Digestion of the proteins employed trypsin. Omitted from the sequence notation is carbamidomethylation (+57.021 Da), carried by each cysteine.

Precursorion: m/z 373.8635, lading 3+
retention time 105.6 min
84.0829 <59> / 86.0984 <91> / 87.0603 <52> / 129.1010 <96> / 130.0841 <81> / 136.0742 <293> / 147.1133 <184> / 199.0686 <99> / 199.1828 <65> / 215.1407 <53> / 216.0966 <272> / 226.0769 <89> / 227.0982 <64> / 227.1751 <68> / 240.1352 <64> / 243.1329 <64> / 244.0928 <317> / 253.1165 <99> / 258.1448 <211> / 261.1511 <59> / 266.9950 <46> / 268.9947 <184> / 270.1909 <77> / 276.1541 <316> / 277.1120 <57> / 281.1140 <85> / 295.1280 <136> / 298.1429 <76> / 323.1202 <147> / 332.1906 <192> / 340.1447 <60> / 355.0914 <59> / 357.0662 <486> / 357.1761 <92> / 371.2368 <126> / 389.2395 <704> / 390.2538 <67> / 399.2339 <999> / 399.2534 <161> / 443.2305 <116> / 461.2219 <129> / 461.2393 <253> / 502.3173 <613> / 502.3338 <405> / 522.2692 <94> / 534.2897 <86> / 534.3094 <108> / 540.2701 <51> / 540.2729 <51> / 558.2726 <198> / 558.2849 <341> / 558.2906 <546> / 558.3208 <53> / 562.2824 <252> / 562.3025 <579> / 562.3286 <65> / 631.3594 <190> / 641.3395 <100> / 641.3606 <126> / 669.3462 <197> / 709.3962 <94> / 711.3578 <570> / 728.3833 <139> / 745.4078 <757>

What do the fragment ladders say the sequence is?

The 3+ precursor at m/z 373.8635 corresponds to a neutral mass of 1118.569 Da.

y ions in order from the C-terminus, measured from water plus a proton (19.018):
y1 147.1133: +128.0955 = K
y2 261.1511: +114.0378 = N
y3 332.1906: +71.0395 = A
y4 461.2393: +129.0487 = E
y5 558.2906: +97.0513 = P
Between the last y ion and the whole peptide (MH+): 561.29 = a gap (residues unknown)

b-ion series, N-terminus onward, starting at 1.007 (a proton):
b2 270.1909: +269.1836 = a gap that could be L/I + R
b3 399.2339: +129.0430 = E
b4 562.3025: +163.0686 = Y

These steps get as far as (269.1836 Da)EYPEANK, leaving the gaps open.

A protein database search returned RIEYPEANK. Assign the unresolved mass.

269.1836 Da is RI, whose residues add up to 269.185.
Total: 1118.572 Da calculated, 1118.569 Da from the precursor.

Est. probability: 0.99
Fragment ions:
147.1133 y1
261.1511 y2
332.1906 y3
461.2393 y4
558.2906 y5
270.1909 b2
399.2339 b3
562.3025 b4
129.1010 y1-H2O
130.0841 y1-NH3
443.2305 y4-H2O
540.2729 y5-H2O
641.3395 b5-H2O
371.2368 a3
86.0984 immonium L/I
136.0742 immonium Y